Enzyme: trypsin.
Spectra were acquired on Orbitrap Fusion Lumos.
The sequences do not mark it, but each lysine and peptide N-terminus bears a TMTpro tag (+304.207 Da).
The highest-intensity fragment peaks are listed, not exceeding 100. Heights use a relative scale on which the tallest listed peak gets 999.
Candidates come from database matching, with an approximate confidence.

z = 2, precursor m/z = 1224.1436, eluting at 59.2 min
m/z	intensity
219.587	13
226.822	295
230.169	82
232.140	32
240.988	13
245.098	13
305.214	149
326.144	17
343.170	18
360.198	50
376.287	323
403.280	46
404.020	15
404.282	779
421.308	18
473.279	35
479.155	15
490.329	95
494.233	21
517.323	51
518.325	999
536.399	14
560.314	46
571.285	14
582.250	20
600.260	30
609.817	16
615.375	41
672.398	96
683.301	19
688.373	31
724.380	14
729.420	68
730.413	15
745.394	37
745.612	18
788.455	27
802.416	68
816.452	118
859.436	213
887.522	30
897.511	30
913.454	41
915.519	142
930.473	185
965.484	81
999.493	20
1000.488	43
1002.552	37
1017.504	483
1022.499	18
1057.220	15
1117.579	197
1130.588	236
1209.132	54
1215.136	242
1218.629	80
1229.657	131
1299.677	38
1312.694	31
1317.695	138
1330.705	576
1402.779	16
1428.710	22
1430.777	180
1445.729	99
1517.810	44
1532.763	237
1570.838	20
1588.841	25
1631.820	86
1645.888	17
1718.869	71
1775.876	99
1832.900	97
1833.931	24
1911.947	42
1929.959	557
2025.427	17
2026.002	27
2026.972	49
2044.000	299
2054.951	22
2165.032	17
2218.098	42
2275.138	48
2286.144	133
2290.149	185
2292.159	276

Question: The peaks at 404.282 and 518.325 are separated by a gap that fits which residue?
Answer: The observed gap, 114.043, agrees with the residue mass of asparagine (N), 114.043.

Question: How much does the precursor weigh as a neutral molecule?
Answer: Take the m/z, subtract 1.00728, multiply what remains by 2, and you get 2446.273 Da.

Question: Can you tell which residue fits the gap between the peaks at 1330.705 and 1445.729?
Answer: Taking the difference yields 115.024, in agreement with aspartate (D), residue mass 115.027.

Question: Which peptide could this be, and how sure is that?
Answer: VNPGGSVSDTVISAGGGQSLQGR (confidence 0.99)

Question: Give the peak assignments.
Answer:
ion	m/z
y2	232.140
tag ion	305.214
internal-NPGG	326.144
y3-NH3	343.170
y3	360.198
a1	376.287
b1	404.282
y4	473.279
a2	490.329
b2	518.325
y5	560.314
b3	615.375
b4	672.398
y6	688.373
b5	729.420
y7	745.394
a6	788.455
y8	802.416
b6	816.452
y9	859.436
a7	887.522
b7-H2O	897.511
y10-NH3	913.454
b7	915.519
y10	930.473
y21++	965.484
y11-H2O	999.493
y11-NH3	1000.488
b8	1002.552
y11	1017.504
y22++	1022.499
b9	1117.579
y12	1130.588
precursor-H2O++	1215.136
b10	1218.629
y13	1229.657
b11-H2O	1299.677
y14-H2O	1312.694
b11	1317.695
y14	1330.705
a12	1402.779
y15-NH3	1428.710
b12	1430.777
y15	1445.729
b13	1517.810
y16	1532.763
b14-H2O	1570.838
b14	1588.841
y17	1631.820
y18	1718.869
y19	1775.876
y20	1832.900
y21-H2O	1911.947
y21	1929.959
y22-H2O	2026.002
y22-NH3	2026.972
y22	2044.000

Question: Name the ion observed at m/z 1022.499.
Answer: m/z 1022.499 is labelled y22++, which refers to the last 22 residues (NPGGSVSDTVISAGGGQSLQGR), charge 2+.

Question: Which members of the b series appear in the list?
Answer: b1, b2, b3, b4, b5, b6, b7, b8, b9, b10, b11, b12, b13 and b14.